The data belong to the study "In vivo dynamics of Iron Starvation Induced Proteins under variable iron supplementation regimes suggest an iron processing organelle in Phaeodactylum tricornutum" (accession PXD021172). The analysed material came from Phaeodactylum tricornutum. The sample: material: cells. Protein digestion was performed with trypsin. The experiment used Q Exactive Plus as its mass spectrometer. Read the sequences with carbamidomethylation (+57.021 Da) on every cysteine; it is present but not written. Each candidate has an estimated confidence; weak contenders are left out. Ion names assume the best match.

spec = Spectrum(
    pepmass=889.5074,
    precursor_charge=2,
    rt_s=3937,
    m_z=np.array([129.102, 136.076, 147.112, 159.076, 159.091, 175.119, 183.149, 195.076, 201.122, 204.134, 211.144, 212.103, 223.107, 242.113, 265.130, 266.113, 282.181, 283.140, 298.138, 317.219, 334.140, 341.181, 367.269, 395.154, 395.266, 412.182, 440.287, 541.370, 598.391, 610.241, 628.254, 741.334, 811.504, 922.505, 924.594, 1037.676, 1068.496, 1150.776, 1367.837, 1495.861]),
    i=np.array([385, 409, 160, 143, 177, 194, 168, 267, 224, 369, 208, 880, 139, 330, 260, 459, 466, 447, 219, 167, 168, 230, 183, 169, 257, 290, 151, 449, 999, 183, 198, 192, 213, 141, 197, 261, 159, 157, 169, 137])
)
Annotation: no assignments
Candidates: not identified